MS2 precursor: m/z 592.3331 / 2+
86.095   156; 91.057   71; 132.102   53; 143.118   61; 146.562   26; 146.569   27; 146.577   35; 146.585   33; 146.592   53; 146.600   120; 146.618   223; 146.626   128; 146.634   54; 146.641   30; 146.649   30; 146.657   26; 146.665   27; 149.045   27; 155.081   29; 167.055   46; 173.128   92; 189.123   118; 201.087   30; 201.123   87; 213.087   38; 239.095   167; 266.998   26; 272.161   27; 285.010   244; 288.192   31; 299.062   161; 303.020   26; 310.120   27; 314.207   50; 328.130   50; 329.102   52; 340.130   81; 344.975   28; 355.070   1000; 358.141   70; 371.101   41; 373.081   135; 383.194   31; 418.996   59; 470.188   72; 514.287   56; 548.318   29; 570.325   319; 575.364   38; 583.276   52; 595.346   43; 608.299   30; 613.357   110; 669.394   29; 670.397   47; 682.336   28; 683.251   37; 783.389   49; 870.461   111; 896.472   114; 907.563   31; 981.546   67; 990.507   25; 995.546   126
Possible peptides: {"SLLPDEQIVGI": "99%"}
Modifications: none | Elemental formula: C53H90N12O18 | Calculated mass: 1182.6496 Da | Matched intensity: 18% | Source protein: Synaptotagmin-12 (SYT12, Q8IV01) | Residues: 195-205
Peaks accounted for: 86.095 (immonium L/I) | 132.102 (y1) | 173.128 (a2) | 189.123 (y2) | 201.123 (b2) | 288.192 (y3) | 314.207 (b3) | 783.389 (b7) | 870.461 (y8) | 896.472 (b8) | 995.546 (b9)

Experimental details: Biological source: Homo sapiens. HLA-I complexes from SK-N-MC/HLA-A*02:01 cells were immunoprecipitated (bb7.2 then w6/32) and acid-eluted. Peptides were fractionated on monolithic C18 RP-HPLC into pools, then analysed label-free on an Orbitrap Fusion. The samples were not digested with a protease. Measurements were performed with Orbitrap Fusion as the instrument.